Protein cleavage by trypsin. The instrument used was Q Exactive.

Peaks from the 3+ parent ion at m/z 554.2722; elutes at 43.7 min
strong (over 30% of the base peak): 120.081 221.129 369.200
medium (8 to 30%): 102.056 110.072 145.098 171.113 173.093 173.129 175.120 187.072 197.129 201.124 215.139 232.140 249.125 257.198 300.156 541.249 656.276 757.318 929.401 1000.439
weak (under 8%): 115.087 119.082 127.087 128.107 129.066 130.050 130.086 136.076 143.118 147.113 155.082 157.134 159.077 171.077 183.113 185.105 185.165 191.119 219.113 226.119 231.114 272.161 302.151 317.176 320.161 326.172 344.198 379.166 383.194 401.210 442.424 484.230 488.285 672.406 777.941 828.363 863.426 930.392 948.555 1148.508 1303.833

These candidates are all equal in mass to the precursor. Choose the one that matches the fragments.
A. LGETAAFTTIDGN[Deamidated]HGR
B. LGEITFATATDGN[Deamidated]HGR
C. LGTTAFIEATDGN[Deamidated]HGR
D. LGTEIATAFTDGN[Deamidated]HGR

Answer: B, LGEITFATATDGN[Deamidated]HGR. Matches (b and y ions) = 10 for A, 14 for B, 12 for C and 12 for D.

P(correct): 98%
What each peak is: 175.12 y1; 232.14 y2; 369.20 y3; 185.11 y3++; 484.23 y4; 541.25 y5; 656.28 y6; 757.32 y7; 379.17 y7++; 828.36 y8; 929.40 y9; 1000.44 y10; 171.11 b2; 300.16 b3; 143.12 a2; 272.16 a3; 145.10 AT-CO internal; 155.08 AT-H2O internal; 159.08 GE-CO internal; 173.09 AT internal; 187.07 GE internal; 191.12 FA-CO internal; 197.13 IT-H2O internal; 215.14 IT internal; 219.11 FA internal; 221.13 TF-CO internal; 231.11 TF-H2O internal; 249.13 TF internal; 302.15 TFA-H2O internal; 320.16 TFA internal; 102.06 imm. E; 110.07 imm. H; 120.08 imm. F